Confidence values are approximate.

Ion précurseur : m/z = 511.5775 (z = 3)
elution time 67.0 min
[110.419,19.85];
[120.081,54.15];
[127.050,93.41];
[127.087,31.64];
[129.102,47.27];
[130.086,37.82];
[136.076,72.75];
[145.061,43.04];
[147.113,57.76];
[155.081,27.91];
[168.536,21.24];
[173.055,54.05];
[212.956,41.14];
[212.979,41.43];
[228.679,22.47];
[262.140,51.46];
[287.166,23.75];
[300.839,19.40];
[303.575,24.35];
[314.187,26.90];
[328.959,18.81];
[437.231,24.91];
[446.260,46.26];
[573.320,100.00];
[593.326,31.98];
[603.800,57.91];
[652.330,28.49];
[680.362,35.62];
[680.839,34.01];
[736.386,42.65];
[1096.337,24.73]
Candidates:
  GDGPWFHYPTIDK (99%)
Mods: none
Molecular formula: C73H97N17O20
Calculated monoisotopic mass: 1531.7096 Da
Error: +0.7 ppm
Matched intensity: 63%
Bond coverage: 8 of 12
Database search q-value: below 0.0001
Protein match: NADH dehydrogenase [ubiquinone] 1 beta subcomplex subunit 5, mitochondrial (NDUFB5, Q02380)
Protein positions: 164-176
Measured neutral mass: 1531.711 Da
Peak assignments: imm. F (120.081), internal GP-CO (127.087), y1-H2O (129.102), y1-NH3 (130.086), imm. Y (136.076), a2 (145.061), y1 (147.113), internal GP (155.081), b2 (173.055), y2 (262.140), y5²⁺ (287.166), y7²⁺ (437.231), y5 (573.320), y9²⁺ (603.800), y10²⁺ (652.330), y11²⁺ (680.839), y6 (736.386)

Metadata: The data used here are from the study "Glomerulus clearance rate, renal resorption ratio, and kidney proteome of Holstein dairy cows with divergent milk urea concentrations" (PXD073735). The biological material was derived from Bos taurus. Experimental condition: strain: German Holstein; material: kidney cortex and medulla; medium: total mixed ration, 15% crude protein. The proteins had been digested by trypsin. Measurements were performed with Q Exactive HF as the instrument.